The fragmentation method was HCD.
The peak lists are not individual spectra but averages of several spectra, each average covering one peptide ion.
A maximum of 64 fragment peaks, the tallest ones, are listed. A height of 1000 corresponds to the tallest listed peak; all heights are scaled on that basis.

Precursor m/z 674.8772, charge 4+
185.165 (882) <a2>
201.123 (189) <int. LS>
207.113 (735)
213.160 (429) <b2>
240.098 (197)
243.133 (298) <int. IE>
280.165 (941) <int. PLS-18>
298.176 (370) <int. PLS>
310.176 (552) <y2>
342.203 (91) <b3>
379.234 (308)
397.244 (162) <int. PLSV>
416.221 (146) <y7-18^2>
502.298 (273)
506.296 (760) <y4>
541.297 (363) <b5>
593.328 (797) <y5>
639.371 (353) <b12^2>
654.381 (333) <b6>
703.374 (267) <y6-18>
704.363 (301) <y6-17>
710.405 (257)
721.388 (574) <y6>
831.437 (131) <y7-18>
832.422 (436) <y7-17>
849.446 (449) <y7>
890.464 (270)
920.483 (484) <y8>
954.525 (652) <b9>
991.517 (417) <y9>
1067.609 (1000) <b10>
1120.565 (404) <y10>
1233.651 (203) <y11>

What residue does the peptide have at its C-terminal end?
Lysine [K].

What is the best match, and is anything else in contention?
{"VIEQAIKDGIPLSVIEAAQQSPVYK": "very high"}

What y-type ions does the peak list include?
y2, y4, y5, y6, y7, y8, y9, y10 and y11.

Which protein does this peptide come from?
Respiratory nitrate reductase 1 beta chain (narH, P11349), residues 308 to 332.